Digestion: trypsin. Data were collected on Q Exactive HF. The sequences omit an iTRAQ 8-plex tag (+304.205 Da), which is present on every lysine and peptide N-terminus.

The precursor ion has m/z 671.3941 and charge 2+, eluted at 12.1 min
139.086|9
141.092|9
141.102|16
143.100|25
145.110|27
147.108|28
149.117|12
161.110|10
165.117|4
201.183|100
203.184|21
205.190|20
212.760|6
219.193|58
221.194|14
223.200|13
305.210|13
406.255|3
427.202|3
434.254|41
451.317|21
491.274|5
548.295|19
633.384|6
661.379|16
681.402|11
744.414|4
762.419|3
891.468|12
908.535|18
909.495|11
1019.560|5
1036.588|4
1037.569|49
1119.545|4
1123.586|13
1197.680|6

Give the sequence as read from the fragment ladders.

With m/z 671.3941 and charge 2+, the precursor has a neutral mass of 1340.774 Da.

y-ion series, C-terminus onward, starting at 19.018 (water plus a proton):
y1 451.317: +432.299 = K(+304.21)
y3 681.402: +230.085 = a gap that could be E + T
y(n) 908.535: +227.133 = a gap that could be A + R, or L/I + N, or Q + V
Subtract the last y ion from the whole peptide (MH+): 433.25 = E with the terminal +304.21

b ladder (N-terminus first), start = proton (1.007):
b1 434.254: +433.247 = E with the terminal +304.21
b2 491.274: +57.020 = G
b3 548.295: +57.021 = G
b4 661.379: +113.084 = L/I
b5 762.419: +101.040 = T
b6 891.468: +129.049 = E
Spacing between the final b ion and MH+ minus water: 432.30 = K(+304.21)

It matches EGGITEK, which is 1340.776 Da by calculation. Note that the steps do not separate L from I.

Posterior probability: 0.99
Peak annotations: 305.210 is cleaved tag | 406.255 is a1 | 434.254 is b1 | 451.317 is y1 | 491.274 is b2 | 548.295 is b3 | 633.384 is a4 | 661.379 is b4 | 681.402 is y3 | 744.414 is b5-H2O | 762.419 is b5 | 891.468 is b6 | 908.535 is y6